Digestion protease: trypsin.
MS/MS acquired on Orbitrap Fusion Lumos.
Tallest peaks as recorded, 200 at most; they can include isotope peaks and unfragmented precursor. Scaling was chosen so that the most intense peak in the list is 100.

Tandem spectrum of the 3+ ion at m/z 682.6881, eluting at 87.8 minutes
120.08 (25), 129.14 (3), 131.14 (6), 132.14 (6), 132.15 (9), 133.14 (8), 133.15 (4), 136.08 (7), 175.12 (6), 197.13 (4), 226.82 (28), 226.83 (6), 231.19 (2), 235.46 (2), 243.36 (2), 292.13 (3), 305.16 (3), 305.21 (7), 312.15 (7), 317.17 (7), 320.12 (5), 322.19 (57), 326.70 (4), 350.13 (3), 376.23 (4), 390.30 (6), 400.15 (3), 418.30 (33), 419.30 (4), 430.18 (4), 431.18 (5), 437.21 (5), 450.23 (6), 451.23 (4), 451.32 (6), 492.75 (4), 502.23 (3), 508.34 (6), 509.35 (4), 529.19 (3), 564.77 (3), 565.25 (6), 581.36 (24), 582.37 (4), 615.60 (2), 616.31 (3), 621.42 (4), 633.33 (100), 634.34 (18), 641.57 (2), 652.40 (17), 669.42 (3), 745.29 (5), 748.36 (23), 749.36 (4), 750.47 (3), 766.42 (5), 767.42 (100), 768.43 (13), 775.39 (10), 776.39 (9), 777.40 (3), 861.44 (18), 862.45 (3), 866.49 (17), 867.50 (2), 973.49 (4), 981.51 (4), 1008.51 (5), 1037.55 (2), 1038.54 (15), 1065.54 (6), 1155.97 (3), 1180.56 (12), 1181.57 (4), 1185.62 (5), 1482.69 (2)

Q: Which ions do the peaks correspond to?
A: {"175.12": "y1", "322.19": "y2", "437.21": "y3", "633.33": "y5", "317.17": "y5++", "748.36": "y6", "861.44": "y7", "1008.51": "y8", "1065.54": "y9", "1180.56": "y10", "418.30": "b1", "581.36": "b2", "652.40": "b3", "767.42": "b4", "866.49": "b5", "981.51": "b6", "1038.54": "b7", "1185.62": "b8", "305.16": "y2-NH3", "616.31": "y5-NH3", "390.30": "a1", "197.13": "int PV", "312.15": "int DPV", "320.12": "int N(+0.98)GF", "350.13": "int YAD", "120.08": "imm. F", "136.08": "imm. Y", "305.21": "cleaved tag", "129.14": "tag reporter", "131.14": "tag reporter", "132.14": "tag reporter", "132.15": "tag reporter", "133.14": "tag reporter", "133.15": "tag reporter", "419.30": "b1 isotope", "582.37": "b2 isotope", "634.34": "y5 isotope", "749.36": "y6 isotope", "768.43": "b4 isotope", "862.45": "y7 isotope", "867.50": "b5 isotope", "1181.57": "y10 isotope"}

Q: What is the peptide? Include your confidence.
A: (+304.21)-IYADVN(+0.98)GFLDPVDFR (confident, 99%)

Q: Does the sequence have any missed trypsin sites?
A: There are none.

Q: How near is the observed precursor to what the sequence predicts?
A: The error is -0.3 ppm, given a calculated m/z of 682.6883.